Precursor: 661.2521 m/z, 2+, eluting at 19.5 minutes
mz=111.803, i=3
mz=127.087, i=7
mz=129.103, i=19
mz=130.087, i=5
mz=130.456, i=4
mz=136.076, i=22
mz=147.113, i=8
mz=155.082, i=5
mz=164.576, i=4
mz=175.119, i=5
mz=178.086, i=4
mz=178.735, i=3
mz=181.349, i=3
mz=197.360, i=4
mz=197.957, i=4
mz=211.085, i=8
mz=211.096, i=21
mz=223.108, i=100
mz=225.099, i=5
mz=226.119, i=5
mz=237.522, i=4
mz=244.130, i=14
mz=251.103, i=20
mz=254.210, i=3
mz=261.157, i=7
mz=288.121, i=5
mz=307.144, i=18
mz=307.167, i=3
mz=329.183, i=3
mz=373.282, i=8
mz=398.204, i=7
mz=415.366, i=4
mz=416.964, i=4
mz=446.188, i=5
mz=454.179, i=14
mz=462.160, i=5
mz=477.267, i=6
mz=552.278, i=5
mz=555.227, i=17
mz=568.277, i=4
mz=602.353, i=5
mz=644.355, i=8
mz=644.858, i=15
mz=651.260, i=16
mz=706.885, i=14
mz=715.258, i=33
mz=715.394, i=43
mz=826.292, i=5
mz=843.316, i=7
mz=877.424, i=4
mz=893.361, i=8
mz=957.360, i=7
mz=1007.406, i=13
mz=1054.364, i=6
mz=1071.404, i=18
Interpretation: SYNNQC[+57.0215]TM[+15.9949]C[+57.0215]K
Match confidence: 0.99
Modifications: carbamidomethylation on C6, oxidation on M8 and carbamidomethylation on C9
Formula: C50H80N16O20S3
Theoretical neutral mass: 1320.4897 Da
Error: -0.0 ppm
Matched intensity: 56%
Organism: Homo sapiens
Stretches of unproven order: S1-Y2
Labelled peaks:
ion	m/z
y1-H2O	129.10
y1-NH3	130.09
imm. Y	136.08
y1	147.11
a2	223.11
b2	251.10
y2	307.14
y3	454.18
b4-NH3	462.16
y4	555.23
y5-CH4SO	651.26
y5	715.26
y6-NH3	826.29
y6	843.32
y7-CH4SO	893.36
y7	957.36
y8-CH4SO	1007.41
y8	1071.40

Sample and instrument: Material from Homo sapiens was analysed. Digestion was done with trypsin. The experiment used HCD for fragmentation.